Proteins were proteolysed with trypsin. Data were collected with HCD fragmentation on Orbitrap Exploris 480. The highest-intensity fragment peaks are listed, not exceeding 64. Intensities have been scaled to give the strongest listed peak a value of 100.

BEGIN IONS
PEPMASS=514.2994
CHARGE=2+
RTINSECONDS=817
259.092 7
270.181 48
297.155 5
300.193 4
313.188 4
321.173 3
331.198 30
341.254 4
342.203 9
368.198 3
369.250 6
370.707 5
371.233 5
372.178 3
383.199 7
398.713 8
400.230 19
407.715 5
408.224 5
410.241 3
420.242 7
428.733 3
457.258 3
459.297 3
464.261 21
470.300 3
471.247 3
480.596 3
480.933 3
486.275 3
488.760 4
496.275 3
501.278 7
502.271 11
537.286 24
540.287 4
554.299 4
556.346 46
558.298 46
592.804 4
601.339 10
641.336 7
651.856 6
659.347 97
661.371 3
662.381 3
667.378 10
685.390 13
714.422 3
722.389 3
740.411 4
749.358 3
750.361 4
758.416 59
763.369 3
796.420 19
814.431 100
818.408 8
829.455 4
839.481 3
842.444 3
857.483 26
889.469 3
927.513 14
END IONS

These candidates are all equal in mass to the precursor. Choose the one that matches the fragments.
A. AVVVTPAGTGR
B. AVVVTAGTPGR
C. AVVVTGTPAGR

Answer: C
Matched fragment ions of the b and y series: 7 for A, 7 for B and 9 for C.

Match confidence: confident
Assigned peaks:
- 270.181: b3
- 300.193: int(VVT)
- 321.173: y7-H2O 2+
- 341.254: a4
- 369.250: b4
- 370.707: y8-H2O 2+
- 400.230: y4
- 420.242: y9-H2O 2+
- 470.300: b5
- 501.278: y5
- 540.287: y6-H2O
- 558.298: y6
- 641.336: y7-H2O
- 659.347: y7
- 740.411: y8-H2O
- 758.416: y8
- 839.481: y9-H2O
- 857.483: y9